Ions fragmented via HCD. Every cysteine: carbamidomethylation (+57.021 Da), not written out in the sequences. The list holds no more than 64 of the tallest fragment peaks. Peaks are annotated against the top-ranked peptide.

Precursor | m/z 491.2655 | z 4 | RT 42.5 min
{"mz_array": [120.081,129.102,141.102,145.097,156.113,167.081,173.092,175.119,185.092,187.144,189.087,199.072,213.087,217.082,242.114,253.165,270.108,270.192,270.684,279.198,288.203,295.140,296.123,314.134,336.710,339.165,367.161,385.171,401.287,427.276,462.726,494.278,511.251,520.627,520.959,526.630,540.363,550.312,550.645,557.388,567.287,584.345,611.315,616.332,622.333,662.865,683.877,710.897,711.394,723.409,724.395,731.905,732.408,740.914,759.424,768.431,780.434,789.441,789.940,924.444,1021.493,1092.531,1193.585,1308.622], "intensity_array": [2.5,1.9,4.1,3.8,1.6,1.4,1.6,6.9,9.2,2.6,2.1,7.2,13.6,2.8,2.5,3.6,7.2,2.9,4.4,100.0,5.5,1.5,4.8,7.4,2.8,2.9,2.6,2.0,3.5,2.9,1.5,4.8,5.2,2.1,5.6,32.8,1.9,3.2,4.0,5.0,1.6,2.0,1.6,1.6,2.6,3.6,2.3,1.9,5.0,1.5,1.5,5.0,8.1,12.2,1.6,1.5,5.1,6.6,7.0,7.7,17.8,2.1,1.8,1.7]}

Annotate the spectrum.
145.10 (int. TA-CO); 173.09 (int. TA); 175.12 (y1); 185.09 (a2); 189.09 (int. DT-CO); 199.07 (int. DT-H2O); 213.09 (b2); 217.08 (int. DT); 270.19 (y2-H2O); 270.68 (y4-NH3++); 279.20 (y4++); 288.20 (y2); 296.12 (b3-H2O); 314.13 (b3); 336.71 (y5++); 367.16 (b4-H2O); 385.17 (b4); 427.28 (y3-NH3); 494.28 (y12+++); 526.63 (y13+++); 540.36 (y4-NH3); 550.31 (y14+++); 550.65 (y14+++ isotope); 557.39 (y4); 567.29 (int. PPSER); 584.35 (y9++); 622.33 (y16+++); 683.88 (y11-NH3++); 724.40 (int. PLEDLR); 731.91 (y12-H2O++); 732.41 (y12-NH3++); 740.91 (y12++); 780.43 (y13-H2O++); 789.44 (y13++); 789.94 (y13++ isotope)

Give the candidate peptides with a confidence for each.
{"PDTAPPSERPLEDLRLR": "99%"}

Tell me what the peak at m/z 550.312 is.
For m/z 550.312, the assignment is y14+++: the last 14 residues (APPSERPLEDLRLR), charge 3+.

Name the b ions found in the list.
b2, b3 and b4.

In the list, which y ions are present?
y1, y2, y4, y5, y9, y12, y13, y14 and y16.